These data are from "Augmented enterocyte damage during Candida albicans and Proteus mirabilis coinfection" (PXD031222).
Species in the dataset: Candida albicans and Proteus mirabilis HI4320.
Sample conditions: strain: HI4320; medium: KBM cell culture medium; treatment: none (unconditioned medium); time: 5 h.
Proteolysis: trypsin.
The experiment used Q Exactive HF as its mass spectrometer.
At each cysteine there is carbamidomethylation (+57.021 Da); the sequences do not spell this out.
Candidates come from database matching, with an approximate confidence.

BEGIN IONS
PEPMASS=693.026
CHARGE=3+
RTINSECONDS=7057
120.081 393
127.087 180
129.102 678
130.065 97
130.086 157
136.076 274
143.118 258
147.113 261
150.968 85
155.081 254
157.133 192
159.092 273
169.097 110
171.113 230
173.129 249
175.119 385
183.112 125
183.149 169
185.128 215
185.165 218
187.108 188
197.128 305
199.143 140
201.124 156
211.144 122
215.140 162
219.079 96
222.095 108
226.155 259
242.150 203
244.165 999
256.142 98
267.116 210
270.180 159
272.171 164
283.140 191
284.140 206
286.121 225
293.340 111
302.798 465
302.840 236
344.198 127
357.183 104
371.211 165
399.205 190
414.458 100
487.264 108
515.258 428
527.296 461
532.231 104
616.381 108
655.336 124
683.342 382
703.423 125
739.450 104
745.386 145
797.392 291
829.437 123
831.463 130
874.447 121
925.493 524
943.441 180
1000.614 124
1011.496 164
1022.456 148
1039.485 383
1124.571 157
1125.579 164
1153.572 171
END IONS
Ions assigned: 147.113 y1 +K; 244.165 y2 +P; 527.296 y4 +PW; 925.493 y8; 357.183 b3 +RAE; 515.258 b5 +SA; 683.342 b7 +PA; 797.392 b8 +N; 399.205 b8(2+); 1039.485 b12; 129.102 y1-H2O; 130.086 y1-NH3; 226.155 y2-H2O; 1022.456 b12-NH3; 487.264 a5; 1011.496 a12; 283.140 internal PAN; 286.121 internal PGM; 159.092 imm(W)
Best match: RAESAPANAGGGLPGMLPWPK
Conf.: probable, 90%
Bonds covered: 9 of 20
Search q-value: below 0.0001
Protein's organism: Proteus mirabilis